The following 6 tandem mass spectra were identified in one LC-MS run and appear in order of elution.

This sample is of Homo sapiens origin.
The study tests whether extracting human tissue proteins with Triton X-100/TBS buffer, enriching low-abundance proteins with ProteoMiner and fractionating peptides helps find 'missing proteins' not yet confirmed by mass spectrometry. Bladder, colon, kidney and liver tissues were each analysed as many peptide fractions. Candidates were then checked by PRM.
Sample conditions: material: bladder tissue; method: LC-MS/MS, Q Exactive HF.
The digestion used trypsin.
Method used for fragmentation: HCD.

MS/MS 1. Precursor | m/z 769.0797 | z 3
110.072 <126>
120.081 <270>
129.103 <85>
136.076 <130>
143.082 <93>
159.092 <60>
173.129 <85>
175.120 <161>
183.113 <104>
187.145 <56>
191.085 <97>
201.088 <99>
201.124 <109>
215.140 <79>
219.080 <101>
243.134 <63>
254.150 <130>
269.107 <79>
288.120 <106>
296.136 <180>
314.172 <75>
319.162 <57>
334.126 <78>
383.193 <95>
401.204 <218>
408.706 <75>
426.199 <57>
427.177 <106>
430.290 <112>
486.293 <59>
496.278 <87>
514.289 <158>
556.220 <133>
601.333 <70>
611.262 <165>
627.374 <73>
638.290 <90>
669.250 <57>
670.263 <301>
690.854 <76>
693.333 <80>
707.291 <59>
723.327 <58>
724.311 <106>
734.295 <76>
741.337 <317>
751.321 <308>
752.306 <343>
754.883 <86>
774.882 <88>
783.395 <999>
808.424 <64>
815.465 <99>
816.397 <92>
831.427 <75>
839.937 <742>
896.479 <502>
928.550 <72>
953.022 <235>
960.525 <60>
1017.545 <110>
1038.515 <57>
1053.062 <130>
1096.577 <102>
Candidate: LSAELLLGQLNAEHAEADVRR (0.99)
Chemical formula: C98H165N31O33
Bonds covered: 11 of 20
Order taken from the database: L10-D18, V19-R20
Marked peaks:
110.072 <126> = immonium H
120.081 <270> = ?
129.103 <85> = ?
136.076 <130> = ?
143.082 <93> = ?
159.092 <60> = ?
173.129 <85> = a2
175.120 <161> = y1
183.113 <104> = b2-H2O
187.145 <56> = ?
191.085 <97> = ?
201.088 <99> = int. AE
201.124 <109> = b2
215.140 <79> = int. EL-CO
219.080 <101> = ?
243.134 <63> = int. EL
254.150 <130> = b3-H2O
269.107 <79> = ?
288.120 <106> = int. SAE
296.136 <180> = ?
314.172 <75> = int. AEL
319.162 <57> = ?
334.126 <78> = ?
383.193 <95> = b4-H2O
401.204 <218> = b4
408.706 <75> = ?
426.199 <57> = ?
427.177 <106> = ?
430.290 <112> = y3
486.293 <59> = a5
496.278 <87> = b5-H2O
514.289 <158> = b5
556.220 <133> = ?
601.333 <70> = ?
611.262 <165> = ?
627.374 <73> = b6
638.290 <90> = ?
669.250 <57> = ?
670.263 <301> = ?
690.854 <76> = y12++
693.333 <80> = ?
707.291 <59> = ?
723.327 <58> = ?
724.311 <106> = ?
734.295 <76> = ?
741.337 <317> = ?
751.321 <308> = ?
752.306 <343> = ?
754.883 <86> = y13++
774.882 <88> = y14-NH3++
783.395 <999> = y14++
808.424 <64> = ?
815.465 <99> = ?
816.397 <92> = ?
831.427 <75> = y15-NH3++
839.937 <742> = y15++
896.479 <502> = y16++
928.550 <72> = ?
953.022 <235> = y17++
960.525 <60> = ?
1017.545 <110> = y18++
1038.515 <57> = ?
1053.062 <130> = y19++
1096.577 <102> = y20++

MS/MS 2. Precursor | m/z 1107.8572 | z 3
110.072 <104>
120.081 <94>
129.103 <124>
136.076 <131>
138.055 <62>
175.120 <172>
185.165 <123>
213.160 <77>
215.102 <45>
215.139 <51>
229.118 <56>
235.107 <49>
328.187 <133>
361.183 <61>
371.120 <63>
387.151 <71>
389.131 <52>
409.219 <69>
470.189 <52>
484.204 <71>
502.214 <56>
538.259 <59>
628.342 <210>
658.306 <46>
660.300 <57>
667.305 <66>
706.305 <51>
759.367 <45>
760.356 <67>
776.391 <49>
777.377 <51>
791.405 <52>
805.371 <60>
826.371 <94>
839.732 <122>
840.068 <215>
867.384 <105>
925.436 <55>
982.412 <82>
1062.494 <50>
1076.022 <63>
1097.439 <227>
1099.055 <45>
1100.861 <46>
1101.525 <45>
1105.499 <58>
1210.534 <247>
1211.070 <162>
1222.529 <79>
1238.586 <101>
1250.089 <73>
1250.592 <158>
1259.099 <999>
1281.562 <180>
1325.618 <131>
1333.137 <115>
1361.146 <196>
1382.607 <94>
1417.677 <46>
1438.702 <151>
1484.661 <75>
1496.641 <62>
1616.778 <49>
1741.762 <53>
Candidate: VDGDTLGFPPLTTEHSGIYVC[+57.0215]HVSNEFSSR (0.90)
Chemical formula: C145H217N39O49S
Bonds covered: 13 of 29
Order taken from the database: V1-D2, G3-D4, P9-L11, T12-I18, Y19-V20, S24-S29
Marked peaks:
110.072 <104> = immonium H
120.081 <94> = immonium F
129.103 <124> = ?
136.076 <131> = immonium Y
138.055 <62> = ?
175.120 <172> = y1
185.165 <123> = ?
213.160 <77> = ?
215.102 <45> = b2
215.139 <51> = int. TL
229.118 <56> = ?
235.107 <49> = int. FS
328.187 <133> = ?
361.183 <61> = ?
371.120 <63> = ?
387.151 <71> = b4
389.131 <52> = int. DGDT
409.219 <69> = ?
470.189 <52> = b5-H2O
484.204 <71> = ?
502.214 <56> = ?
538.259 <59> = ?
628.342 <210> = ?
658.306 <46> = b7
660.300 <57> = ?
667.305 <66> = ?
706.305 <51> = ?
759.367 <45> = ?
760.356 <67> = ?
776.391 <49> = ?
777.377 <51> = a8
791.405 <52> = ?
805.371 <60> = b8
826.371 <94> = y7
839.732 <122> = ?
840.068 <215> = ?
867.384 <105> = ?
925.436 <55> = y8
982.412 <82> = ?
1062.494 <50> = y9
1076.022 <63> = ?
1097.439 <227> = ?
1099.055 <45> = ?
1100.861 <46> = ?
1101.525 <45> = ?
1105.499 <58> = y19++
1210.534 <247> = ?
1211.070 <162> = ?
1222.529 <79> = y10
1238.586 <101> = ?
1250.089 <73> = y22-H2O++
1250.592 <158> = y22-NH3++
1259.099 <999> = y22++
1281.562 <180> = ?
1325.618 <131> = ?
1333.137 <115> = ?
1361.146 <196> = y24++
1382.607 <94> = ?
1417.677 <46> = y25++
1438.702 <151> = ?
1484.661 <75> = y12
1496.641 <62> = ?
1616.778 <49> = ?
1741.762 <53> = ?
Probably mixed in: VIDFDENTALDDAEEESFR/2 at m/z 1107.99, with b2 213.160, b3 328.187, y3 409.219, y4 538.259, y5 667.305, y7 867.384, y8 982.412, y9 1097.439, y11 1281.562, y12 1382.607, y13 1496.641

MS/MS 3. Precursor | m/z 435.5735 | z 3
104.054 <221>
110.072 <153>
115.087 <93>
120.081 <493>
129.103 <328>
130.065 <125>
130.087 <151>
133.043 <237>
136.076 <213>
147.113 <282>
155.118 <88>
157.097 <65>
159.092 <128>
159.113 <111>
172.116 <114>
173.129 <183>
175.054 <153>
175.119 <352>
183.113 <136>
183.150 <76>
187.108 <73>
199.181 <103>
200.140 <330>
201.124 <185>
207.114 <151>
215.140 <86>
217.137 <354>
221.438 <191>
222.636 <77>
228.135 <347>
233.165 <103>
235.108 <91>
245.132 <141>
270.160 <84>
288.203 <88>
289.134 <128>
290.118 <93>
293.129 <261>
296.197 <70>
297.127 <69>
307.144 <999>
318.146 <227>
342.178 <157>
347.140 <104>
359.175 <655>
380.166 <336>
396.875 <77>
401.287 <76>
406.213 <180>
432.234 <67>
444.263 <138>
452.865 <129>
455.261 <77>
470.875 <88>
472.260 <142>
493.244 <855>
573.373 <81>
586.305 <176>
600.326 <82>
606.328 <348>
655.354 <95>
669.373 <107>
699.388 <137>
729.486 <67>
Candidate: MININILSVC[+57.0215]K (0.99)
Chemical formula: C56H101N15O16S2
Bonds covered: 9 of 10
Order taken from the database: M1-I2
Marked peaks:
104.054 <221> = immonium M
110.072 <153> = ?
115.087 <93> = ?
120.081 <493> = ?
129.103 <328> = y1-H2O
130.065 <125> = ?
130.087 <151> = y1-NH3
133.043 <237> = immonium C(cam)
136.076 <213> = ?
147.113 <282> = y1
155.118 <88> = ?
157.097 <65> = ?
159.092 <128> = ?
159.113 <111> = ?
172.116 <114> = ?
173.129 <183> = ?
175.054 <153> = ?
175.119 <352> = ?
183.113 <136> = ?
183.150 <76> = ?
187.108 <73> = ?
199.181 <103> = ?
200.140 <330> = ?
201.124 <185> = ?
207.114 <151> = ?
215.140 <86> = ?
217.137 <354> = a2
221.438 <191> = ?
222.636 <77> = ?
228.135 <347> = ?
233.165 <103> = ?
235.108 <91> = ?
245.132 <141> = b2
270.160 <84> = ?
288.203 <88> = ?
289.134 <128> = y2-H2O
290.118 <93> = y2-NH3
293.129 <261> = ?
296.197 <70> = ?
297.127 <69> = ?
307.144 <999> = y2
318.146 <227> = ?
342.178 <157> = int. NIN
347.140 <104> = int. SVC[+57.0215]
359.175 <655> = b3
380.166 <336> = ?
396.875 <77> = ?
401.287 <76> = ?
406.213 <180> = y3
432.234 <67> = ?
444.263 <138> = a4
452.865 <129> = ?
455.261 <77> = int. ININ
470.875 <88> = ?
472.260 <142> = b4
493.244 <855> = y4
573.373 <81> = ?
586.305 <176> = b5
600.326 <82> = ?
606.328 <348> = y5
655.354 <95> = ?
669.373 <107> = ?
699.388 <137> = b6
729.486 <67> = ?

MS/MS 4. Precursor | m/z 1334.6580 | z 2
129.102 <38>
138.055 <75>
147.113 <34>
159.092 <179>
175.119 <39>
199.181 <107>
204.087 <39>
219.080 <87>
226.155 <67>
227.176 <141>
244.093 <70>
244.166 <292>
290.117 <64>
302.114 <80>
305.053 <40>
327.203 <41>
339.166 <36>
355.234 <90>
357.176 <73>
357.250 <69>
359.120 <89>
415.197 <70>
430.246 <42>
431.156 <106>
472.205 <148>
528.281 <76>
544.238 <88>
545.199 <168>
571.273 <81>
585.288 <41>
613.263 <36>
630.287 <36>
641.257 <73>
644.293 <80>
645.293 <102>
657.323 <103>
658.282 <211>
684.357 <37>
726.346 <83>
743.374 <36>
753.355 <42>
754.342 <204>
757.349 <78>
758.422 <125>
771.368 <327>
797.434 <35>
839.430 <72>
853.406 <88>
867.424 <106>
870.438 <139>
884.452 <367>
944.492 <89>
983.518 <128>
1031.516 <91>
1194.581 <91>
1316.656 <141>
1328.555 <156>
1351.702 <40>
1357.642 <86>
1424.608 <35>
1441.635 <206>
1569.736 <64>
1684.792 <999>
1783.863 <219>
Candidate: IIWDENIVPTEYYSGEGC[+57.0215]LALPK picked at isotope +1 (0.90)
Chemical formula: C122H183N27O38S
Bonds covered: 14 of 22
Order taken from the database: W3-D4, P9-E11, G15-E16, G17-A20
Marked peaks:
129.102 <38> = y1-H2O
138.055 <75> = ?
147.113 <34> = y1
159.092 <179> = immonium W
175.119 <39> = ?
199.181 <107> = a2
204.087 <39> = ?
219.080 <87> = ?
226.155 <67> = y2-H2O
227.176 <141> = b2
244.093 <70> = int. EN
244.166 <292> = y2
290.117 <64> = ?
302.114 <80> = int. WD
305.053 <40> = ?
327.203 <41> = int. NIV
339.166 <36> = int. ENI-H2O
355.234 <90> = ?
357.176 <73> = int. ENI
357.250 <69> = y3
359.120 <89> = int. DEN
415.197 <70> = int. IWD
430.246 <42> = ?
431.156 <106> = int. WDE
472.205 <148> = int. DENI
528.281 <76> = b4
544.238 <88> = int. IWDE
545.199 <168> = int. WDEN
571.273 <81> = ?
585.288 <41> = ?
613.263 <36> = ?
630.287 <36> = ?
641.257 <73> = ?
644.293 <80> = ?
645.293 <102> = ?
657.323 <103> = b5
658.282 <211> = ?
684.357 <37> = ?
726.346 <83> = ?
743.374 <36> = a6
753.355 <42> = b6-H2O
754.342 <204> = b6-NH3
757.349 <78> = ?
758.422 <125> = y7
771.368 <327> = b6
797.434 <35> = ?
839.430 <72> = ?
853.406 <88> = ?
867.424 <106> = b7-NH3
870.438 <139> = y8-NH3
884.452 <367> = b7
944.492 <89> = y9
983.518 <128> = b8
1031.516 <91> = y10
1194.581 <91> = y11
1316.656 <141> = ?
1328.555 <156> = ?
1351.702 <40> = ?
1357.642 <86> = y12
1424.608 <35> = ?
1441.635 <206> = ?
1569.736 <64> = y14-H2O
1684.792 <999> = y15
1783.863 <219> = y16

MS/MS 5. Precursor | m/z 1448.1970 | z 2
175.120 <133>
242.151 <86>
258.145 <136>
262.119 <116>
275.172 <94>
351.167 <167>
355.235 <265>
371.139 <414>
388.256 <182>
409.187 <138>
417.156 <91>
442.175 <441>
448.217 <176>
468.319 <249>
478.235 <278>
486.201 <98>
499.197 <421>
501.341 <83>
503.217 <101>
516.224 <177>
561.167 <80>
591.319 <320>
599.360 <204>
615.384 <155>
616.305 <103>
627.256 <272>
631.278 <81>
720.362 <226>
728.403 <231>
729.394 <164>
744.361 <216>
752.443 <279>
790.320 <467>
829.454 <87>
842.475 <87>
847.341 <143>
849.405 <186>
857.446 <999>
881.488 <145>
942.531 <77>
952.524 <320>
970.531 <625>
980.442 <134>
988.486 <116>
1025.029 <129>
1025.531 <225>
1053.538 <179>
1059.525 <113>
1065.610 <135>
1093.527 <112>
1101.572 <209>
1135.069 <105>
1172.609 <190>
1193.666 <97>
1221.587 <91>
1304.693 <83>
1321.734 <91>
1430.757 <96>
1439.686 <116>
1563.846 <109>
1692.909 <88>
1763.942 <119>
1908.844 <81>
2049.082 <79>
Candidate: [-17.0265]-QVC[+57.0215]AGQYGPGMAELEQQIAEHNILQK (0.99)
Chemical formula: C124H195N35O41S2
Bonds covered: 19 of 25
Order taken from the database: Q1-C3, P9-M11, L14-E15, Q25-K26
Marked peaks:
175.120 <133> = ?
242.151 <86> = int. QI
258.145 <136> = y2-NH3
262.119 <116> = ?
275.172 <94> = y2
351.167 <167> = ?
355.235 <265> = int. ILQ
371.139 <414> = b3
388.256 <182> = y3
409.187 <138> = ?
417.156 <91> = int. C[+57.0215]AGQ
442.175 <441> = b4
448.217 <176> = ?
468.319 <249> = ?
478.235 <278> = ?
486.201 <98> = int. PGMAE
499.197 <421> = b5
501.341 <83> = y4
503.217 <101> = ?
516.224 <177> = ?
561.167 <80> = ?
591.319 <320> = ?
599.360 <204> = ?
615.384 <155> = y5
616.305 <103> = ?
627.256 <272> = b6
631.278 <81> = ?
720.362 <226> = ?
728.403 <231> = ?
729.394 <164> = ?
744.361 <216> = ?
752.443 <279> = y6
790.320 <467> = b7
829.454 <87> = ?
842.475 <87> = ?
847.341 <143> = b8
849.405 <186> = ?
857.446 <999> = ?
881.488 <145> = y7
942.531 <77> = ?
952.524 <320> = y8
970.531 <625> = ?
980.442 <134> = ?
988.486 <116> = ?
1025.029 <129> = y18++
1025.531 <225> = y18++ isotope
1053.538 <179> = y19++
1059.525 <113> = ?
1065.610 <135> = y9
1093.527 <112> = ?
1101.572 <209> = ?
1135.069 <105> = y20++
1172.609 <190> = ?
1193.666 <97> = y10
1221.587 <91> = ?
1304.693 <83> = y11-NH3
1321.734 <91> = y11
1430.757 <96> = ?
1439.686 <116> = prec-NH3++
1563.846 <109> = y13
1692.909 <88> = y14
1763.942 <119> = y15
1908.844 <81> = ?
2049.082 <79> = ?

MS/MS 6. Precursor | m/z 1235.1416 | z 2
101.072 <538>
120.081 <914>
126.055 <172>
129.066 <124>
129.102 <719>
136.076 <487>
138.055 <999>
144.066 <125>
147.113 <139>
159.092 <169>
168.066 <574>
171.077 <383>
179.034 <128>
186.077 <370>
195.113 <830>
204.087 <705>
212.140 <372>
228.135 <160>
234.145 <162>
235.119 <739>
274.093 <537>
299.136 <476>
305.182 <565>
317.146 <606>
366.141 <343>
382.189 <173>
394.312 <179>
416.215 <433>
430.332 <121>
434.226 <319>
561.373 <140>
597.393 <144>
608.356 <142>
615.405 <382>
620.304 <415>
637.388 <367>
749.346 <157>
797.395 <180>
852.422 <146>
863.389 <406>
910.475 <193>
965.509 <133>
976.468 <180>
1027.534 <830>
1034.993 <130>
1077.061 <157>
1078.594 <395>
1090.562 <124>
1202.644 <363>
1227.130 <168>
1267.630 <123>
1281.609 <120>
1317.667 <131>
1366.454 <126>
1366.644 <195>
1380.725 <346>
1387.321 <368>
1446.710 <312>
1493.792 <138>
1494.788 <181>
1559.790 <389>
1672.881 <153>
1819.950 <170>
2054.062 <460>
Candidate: STQVPHFLLEDLLLNEWEASK (0.99)
Chemical formula: C113H173N27O35
Bonds covered: 17 of 20
Order taken from the database: S1-Q3, P5-H6
Marked peaks:
101.072 <538> = immonium Q
120.081 <914> = immonium F
126.055 <172> = ?
129.066 <124> = ?
129.102 <719> = y1-H2O
136.076 <487> = ?
138.055 <999> = ?
144.066 <125> = ?
147.113 <139> = y1
159.092 <169> = immonium W
168.066 <574> = ?
171.077 <383> = b2-H2O
179.034 <128> = ?
186.077 <370> = ?
195.113 <830> = ?
204.087 <705> = ?
212.140 <372> = ?
228.135 <160> = int. QV
234.145 <162> = y2
235.119 <739> = int. PH
274.093 <537> = ?
299.136 <476> = b3-H2O
305.182 <565> = y3
317.146 <606> = b3
366.141 <343> = ?
382.189 <173> = int. PHF
394.312 <179> = ?
416.215 <433> = b4
430.332 <121> = ?
434.226 <319> = y4
561.373 <140> = ?
597.393 <144> = ?
608.356 <142> = int. PHFLL
615.405 <382> = ?
620.304 <415> = y5
637.388 <367> = ?
749.346 <157> = y6
797.395 <180> = b7
852.422 <146> = ?
863.389 <406> = y7
910.475 <193> = b8
965.509 <133> = ?
976.468 <180> = y8
1027.534 <830> = y17++
1034.993 <130> = ?
1077.061 <157> = y18++
1078.594 <395> = ?
1090.562 <124> = ?
1202.644 <363> = y10
1227.130 <168> = ?
1267.630 <123> = b11
1281.609 <120> = ?
1317.667 <131> = y11
1366.454 <126> = ?
1366.644 <195> = ?
1380.725 <346> = b12
1387.321 <368> = ?
1446.710 <312> = y12
1493.792 <138> = b13
1494.788 <181> = b13 isotope
1559.790 <389> = y13
1672.881 <153> = y14
1819.950 <170> = y15
2054.062 <460> = y17